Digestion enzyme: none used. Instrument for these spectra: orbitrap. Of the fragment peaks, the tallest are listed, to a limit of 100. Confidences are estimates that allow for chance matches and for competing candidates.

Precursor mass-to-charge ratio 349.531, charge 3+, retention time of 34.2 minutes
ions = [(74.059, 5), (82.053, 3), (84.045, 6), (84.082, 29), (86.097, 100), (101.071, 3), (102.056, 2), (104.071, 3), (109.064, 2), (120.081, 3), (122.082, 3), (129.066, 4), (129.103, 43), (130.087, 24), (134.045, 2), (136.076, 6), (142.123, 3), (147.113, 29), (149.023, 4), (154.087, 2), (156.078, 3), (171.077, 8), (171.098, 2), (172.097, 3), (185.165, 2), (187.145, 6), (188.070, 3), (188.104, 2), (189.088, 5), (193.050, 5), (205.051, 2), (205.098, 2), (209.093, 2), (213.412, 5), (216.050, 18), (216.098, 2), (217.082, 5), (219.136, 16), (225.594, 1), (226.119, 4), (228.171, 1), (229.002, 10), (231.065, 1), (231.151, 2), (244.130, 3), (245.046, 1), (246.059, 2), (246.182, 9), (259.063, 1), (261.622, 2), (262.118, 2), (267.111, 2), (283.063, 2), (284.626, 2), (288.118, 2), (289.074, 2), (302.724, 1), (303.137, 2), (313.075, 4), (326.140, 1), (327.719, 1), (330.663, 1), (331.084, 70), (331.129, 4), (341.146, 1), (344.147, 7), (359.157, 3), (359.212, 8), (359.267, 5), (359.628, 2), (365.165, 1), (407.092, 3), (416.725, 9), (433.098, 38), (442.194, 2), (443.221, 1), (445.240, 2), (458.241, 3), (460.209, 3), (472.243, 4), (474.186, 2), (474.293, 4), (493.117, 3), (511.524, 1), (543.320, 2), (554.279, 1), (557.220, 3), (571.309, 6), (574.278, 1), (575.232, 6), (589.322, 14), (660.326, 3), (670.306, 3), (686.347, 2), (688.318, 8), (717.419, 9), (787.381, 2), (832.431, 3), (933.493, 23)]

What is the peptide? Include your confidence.
ITDKDDLVK
Reliability: 99%
Also possible: nothing close

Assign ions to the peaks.
86.097: immonium L/I; 129.103: y1-H2O; 84.082: immonium K-NH3; 147.113: y1; 130.087: y1-NH3; 933.493: y8; 589.322: y5; 717.419: y6; 416.725: y7^2; 246.182: y2; 688.318: b6; 359.212: y6^2; 344.147: int. DDL; 187.145: a2; 571.309: y5-H2O; 359.267: y3; 74.059: y1^2; 472.243: int. KDDL; 474.293: y4; 460.209: int. TDKD; 660.326: a6; 670.306: b6-H2O; 359.157: int. DKD; 458.241: y8-H2O^2; 474.186: int. DKDD; 228.171: y2-H2O

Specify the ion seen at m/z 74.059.
m/z 74.059 is y1^2: the last residue (K), charge 2+.

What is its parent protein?
Vacuolar protein sorting-associated protein 37A (VPS37A, Q8NEZ2), residues 266 to 274.

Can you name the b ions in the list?
b6.

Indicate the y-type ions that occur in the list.
y1, y2, y3, y4, y5, y6, y7 and y8.